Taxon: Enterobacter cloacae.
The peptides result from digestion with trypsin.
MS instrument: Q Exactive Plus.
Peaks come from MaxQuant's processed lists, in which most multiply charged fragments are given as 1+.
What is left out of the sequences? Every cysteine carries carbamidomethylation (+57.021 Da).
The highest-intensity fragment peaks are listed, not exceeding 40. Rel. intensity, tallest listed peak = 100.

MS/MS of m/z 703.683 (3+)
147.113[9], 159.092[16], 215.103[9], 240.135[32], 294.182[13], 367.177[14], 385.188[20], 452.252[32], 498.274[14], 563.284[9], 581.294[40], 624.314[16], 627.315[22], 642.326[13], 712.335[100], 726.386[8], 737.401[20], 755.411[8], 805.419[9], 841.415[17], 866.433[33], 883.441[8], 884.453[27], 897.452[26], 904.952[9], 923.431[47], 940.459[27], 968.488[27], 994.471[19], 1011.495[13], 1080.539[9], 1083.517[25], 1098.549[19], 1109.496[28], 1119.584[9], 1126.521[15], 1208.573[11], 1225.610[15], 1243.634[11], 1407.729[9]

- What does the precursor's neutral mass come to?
  2108.027 Da, where the mass equals 3 times (m/z − 1.00728).

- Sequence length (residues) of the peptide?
  18 residues in total.

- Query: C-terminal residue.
  K = lysine.

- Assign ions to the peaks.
    147.113 y1
  159.092 immonium W
  215.103 VD internal
  240.135 b2-H2O
  294.182 y2
  367.177 PTW-H2O internal
  385.188 PTW internal
  452.252 y4
  498.274 PTWL internal
  563.284 y5-H2O
  581.294 y5
  624.314 b5-H2O
  627.315 PTWLE internal
  642.326 b5
  712.335 y6
  726.386 PTWLEV internal
  737.401 b6-H2O
  755.411 b6
  883.441 y7
  884.453 b7
  923.431 y8-NH3
  940.459 y8
  994.471 y9-NH3
  1011.495 y9
  1080.539 b9-H2O
  1098.549 b9
  1109.496 y10-NH3
  1126.521 y10

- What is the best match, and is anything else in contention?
  EKPTWLEVDAGK(+43.01)MEGTFK - 0.90

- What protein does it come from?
  Small ribosomal subunit protein uS4 (rpsD, A0A0M3F0X6), residues 166 to 183.